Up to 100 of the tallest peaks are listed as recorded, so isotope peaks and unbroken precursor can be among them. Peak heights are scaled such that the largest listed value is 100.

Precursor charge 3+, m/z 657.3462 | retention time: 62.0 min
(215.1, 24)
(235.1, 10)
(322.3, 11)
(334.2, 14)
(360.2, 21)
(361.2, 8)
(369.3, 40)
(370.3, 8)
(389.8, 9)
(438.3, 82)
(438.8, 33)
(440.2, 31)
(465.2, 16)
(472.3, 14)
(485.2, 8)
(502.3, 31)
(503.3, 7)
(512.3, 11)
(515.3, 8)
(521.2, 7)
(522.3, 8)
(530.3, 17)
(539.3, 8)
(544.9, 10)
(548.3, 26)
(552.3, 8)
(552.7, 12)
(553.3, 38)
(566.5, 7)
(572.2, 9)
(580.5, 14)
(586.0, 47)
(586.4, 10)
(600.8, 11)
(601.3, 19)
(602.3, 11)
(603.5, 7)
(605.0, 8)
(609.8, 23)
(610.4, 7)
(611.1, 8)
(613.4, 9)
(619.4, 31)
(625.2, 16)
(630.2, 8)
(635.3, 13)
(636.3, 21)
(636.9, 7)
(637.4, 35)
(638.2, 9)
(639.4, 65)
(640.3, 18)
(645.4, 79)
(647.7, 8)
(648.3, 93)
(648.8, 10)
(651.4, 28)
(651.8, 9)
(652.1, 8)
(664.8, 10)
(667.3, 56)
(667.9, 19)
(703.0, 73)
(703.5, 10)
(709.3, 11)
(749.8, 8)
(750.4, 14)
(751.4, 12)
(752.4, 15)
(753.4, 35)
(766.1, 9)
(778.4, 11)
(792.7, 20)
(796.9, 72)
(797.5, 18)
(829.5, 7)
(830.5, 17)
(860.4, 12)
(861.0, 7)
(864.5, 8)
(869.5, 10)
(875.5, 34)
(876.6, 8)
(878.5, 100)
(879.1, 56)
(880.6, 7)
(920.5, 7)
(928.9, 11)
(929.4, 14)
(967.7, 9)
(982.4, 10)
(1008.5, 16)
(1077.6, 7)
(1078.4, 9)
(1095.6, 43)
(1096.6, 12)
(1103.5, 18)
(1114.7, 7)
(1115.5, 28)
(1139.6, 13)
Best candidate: LTYSTADNTKPPQLAPPR
Estimated confidence: 99%
Modified residues: none
Theoretical neutral mass: 1969.0269 Da
Explained intensity: 53%
Bond coverage: 15 of 17
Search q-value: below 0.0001
Neutral mass: 1969.017 Da
Order not shown by the fragments: P16-R18
Identified fragments: {"369.3": "y3+ +PPR", "440.2": "y4+ +A", "553.3": "y5+ +L", "778.4": "y7+ +PQ", "389.8": "y7++", "875.5": "y8+ +P", "438.3": "y8++", "502.3": "y9++ +K", "552.7": "y10++ +T", "609.8": "y11++ +N", "667.3": "y12++ +D", "703.0": "y13++ +A", "753.4": "y14++ +T", "796.9": "y15++ +S", "878.5": "y16++ +Y", "586.0": "y16+++", "929.4": "y17++ +T", "215.1": "b2+ +LT", "465.2": "b4+ +YS", "637.4": "b6+ +TA", "752.4": "b7+ +D", "1095.6": "b10+ +NTK", "645.4": "b12++ +PP", "709.3": "b13++ +Q", "766.1": "b14++ +L", "360.2": "b3-H2O+", "539.3": "b10-H2O++", "636.3": "b12-H2O++", "548.3": "b10++ or b5-H2O+", "651.4": "parent-H2O+++", "370.3": "y3+ M+1", "876.6": "y8+ M+1", "1096.6": "b10+ M+1"}

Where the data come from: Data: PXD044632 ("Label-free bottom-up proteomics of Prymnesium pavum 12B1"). Organism of origin: Prymnesium parvum. Recorded for this sample: strain: 12B1; material: lyophilized cell pellet; extract: tryptic peptides (urea/SDS lysate). The protein sample was treated with trypsin for digestion. Setup: Orbitrap Fusion, CID. Fragment m/z values are accurate only to about 0.5.